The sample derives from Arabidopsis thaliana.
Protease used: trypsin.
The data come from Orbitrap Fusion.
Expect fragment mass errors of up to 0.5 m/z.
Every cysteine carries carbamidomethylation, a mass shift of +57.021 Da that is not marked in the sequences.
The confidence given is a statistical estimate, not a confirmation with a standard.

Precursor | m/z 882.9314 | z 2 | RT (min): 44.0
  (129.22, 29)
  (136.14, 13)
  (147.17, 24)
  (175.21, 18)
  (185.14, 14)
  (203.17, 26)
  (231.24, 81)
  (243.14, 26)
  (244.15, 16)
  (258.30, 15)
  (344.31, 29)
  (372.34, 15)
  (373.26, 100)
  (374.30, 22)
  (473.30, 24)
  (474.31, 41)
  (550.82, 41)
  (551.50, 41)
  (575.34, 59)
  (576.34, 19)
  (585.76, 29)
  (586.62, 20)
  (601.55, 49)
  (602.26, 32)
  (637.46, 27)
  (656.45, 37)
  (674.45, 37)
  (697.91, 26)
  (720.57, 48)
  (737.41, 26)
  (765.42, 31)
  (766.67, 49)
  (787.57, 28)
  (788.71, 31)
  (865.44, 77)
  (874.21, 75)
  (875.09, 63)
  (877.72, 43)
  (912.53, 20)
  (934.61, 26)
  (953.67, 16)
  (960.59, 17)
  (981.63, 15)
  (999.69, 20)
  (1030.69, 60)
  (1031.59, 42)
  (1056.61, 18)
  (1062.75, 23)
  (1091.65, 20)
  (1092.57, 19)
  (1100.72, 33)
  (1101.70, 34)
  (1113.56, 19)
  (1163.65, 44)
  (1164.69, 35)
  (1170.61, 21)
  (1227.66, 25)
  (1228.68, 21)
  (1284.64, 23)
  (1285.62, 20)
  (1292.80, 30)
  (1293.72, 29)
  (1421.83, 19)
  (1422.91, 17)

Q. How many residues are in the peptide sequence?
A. 15 residues in total.

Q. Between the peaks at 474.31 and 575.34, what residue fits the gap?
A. With a residue mass of 101.05, threonine (T) matches the gap of 101.03.

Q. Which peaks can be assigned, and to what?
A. 147.17 y1 +K; 373.26 y3 +PE; 474.31 y4 +T; 575.34 y5 +T; 674.45 y6 +V; 787.57 y7 +I; 934.61 y8 +M[+15.9949]; 1163.65 y10 +TQ; 1292.80 y11 +E; 1421.83 y12 +E; 231.24 b2 +TE; 344.31 b3 +L; 473.30 b4 +E; 602.26 b5 +E; 1091.65 b9; 129.22 y1-18; 656.45 y6-18; 203.17 a2; 874.21 p-18(2+); 374.30 y3 iso1; 576.34 y5 iso1; 1164.69 y10 iso1; 1293.72 y11 iso1; 1422.91 y12 iso1

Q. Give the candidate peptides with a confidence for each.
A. TELEETQM[+15.9949]IVTTPEK [secure]

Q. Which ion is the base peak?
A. The ion observed at m/z 373.26 is y3. It represents the last 3 residues (PEK), charge 1+.

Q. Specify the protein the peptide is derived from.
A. DExH-box ATP-dependent RNA helicase DExH14 (BRR2C, Q9FNQ1), residues 604 to 618 (other genes whose proteins hold it: 3).

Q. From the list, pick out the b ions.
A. b2, b3, b4, b5 and b9.

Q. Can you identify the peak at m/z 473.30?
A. The peak at m/z 473.30 is b4: the first 4 residues (TELE), charge 1+.